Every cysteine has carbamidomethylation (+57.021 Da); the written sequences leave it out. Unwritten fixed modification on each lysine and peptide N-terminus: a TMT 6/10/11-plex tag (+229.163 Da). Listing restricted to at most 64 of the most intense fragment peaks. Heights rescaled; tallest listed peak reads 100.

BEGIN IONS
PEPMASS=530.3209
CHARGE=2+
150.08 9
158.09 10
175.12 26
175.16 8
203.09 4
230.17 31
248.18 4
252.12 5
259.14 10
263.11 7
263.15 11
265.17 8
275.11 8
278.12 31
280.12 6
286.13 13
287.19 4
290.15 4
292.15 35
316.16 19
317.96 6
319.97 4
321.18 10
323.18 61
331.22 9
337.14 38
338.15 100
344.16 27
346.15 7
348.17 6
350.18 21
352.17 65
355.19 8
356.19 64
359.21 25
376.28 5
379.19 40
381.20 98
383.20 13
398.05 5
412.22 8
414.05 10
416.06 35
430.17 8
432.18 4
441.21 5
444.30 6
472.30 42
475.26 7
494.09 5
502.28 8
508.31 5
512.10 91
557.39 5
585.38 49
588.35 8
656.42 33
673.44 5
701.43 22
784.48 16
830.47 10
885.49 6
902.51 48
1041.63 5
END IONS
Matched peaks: y1+ +R 175.12 | y4+ +AQT 475.26 | y5+ +I 588.35 | y6+ +L 701.43 | b1+ +E 359.21 | b2+ +L 472.30 | b3+ +I 585.38 | b4+ +A 656.42 | b5+ +Q 784.48 | y1-NH3+ 158.09 | y2-NH3+ 259.14 | a1+ 331.22 | a2+ 444.30 | a3+ 557.39 | cleaved tag 230.17
Candidate sequences: {"ELIAQTR": 0.98}
Elemental formula: C43[13C]4H83N12[15N]O14
Theoretical neutral mass: 1058.6287 Da
Precursor mass error: -1.4 ppm
Order not shown by the fragments: none

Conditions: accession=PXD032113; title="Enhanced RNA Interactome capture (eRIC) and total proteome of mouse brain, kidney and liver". The sample material stems from Mus musculus. The sample: strain: C57BL/6J; genotype: wild type. enzyme=trypsin. Data acquired on Orbitrap Fusion Lumos.